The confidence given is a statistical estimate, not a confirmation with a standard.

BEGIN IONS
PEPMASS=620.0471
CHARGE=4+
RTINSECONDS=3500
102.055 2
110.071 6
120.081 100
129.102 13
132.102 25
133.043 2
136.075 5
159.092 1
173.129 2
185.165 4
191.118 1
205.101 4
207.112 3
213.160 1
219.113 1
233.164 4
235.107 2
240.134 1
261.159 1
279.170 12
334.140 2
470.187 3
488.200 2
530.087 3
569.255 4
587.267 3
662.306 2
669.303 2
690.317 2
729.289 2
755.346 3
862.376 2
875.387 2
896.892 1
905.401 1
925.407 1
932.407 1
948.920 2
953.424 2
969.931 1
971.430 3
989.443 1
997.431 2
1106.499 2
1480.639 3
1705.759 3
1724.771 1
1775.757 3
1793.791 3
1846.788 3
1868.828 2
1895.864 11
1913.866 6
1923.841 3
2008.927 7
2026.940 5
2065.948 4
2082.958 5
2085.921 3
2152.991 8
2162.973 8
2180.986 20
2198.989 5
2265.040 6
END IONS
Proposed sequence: EDKDVC(cam)KNYQEAKDAFLGSFL
Reliability: 0.90
Runners-up: nothing close
Modifications: carbamidomethylation on C6
Theoretical neutral mass: 2476.1580 Da
Share of listed intensity explained: 61%
Cleavages seen: 9 of 20
Precursor neutral mass: 2476.159 Da
Order not fixed by the main ion series: E1-D4, C6-K7, Y9-A12, K13-D14, A15-F16, L17-S19
Fragment assignments: 102.055 is a1, 120.081 is F immonium, 132.102 is y1, 133.043 is C(cam) immonium, 136.075 is Y immonium, 191.118 is internal-AF-28, 207.112 is internal-SF-28, 219.113 is internal-AF, 235.107 is internal-SF, 261.159 is y2-18, 279.170 is y2, 334.140 is internal-DAF, 470.187 is b4-18, 488.200 is b4, 569.255 is b5-18, 587.267 is b5, 729.289 is b6-18, 862.376 is b14^2+, 875.387 is b7, 971.430 is b16^2+, 989.443 is b8, 1480.639 is b12, 1705.759 is b14-18, 1923.841 is b16-18, 2180.986 is b19-18, 2198.989 is b19

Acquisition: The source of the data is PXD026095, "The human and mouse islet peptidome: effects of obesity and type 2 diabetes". The study covers Homo sapiens and Mus musculus. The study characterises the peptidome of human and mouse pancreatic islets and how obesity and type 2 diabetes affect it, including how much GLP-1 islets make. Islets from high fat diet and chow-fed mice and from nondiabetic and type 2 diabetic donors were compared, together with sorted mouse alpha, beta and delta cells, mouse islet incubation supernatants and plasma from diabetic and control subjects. There was no protease digestion in this experiment. For these measurements the instrument was Q Exactive.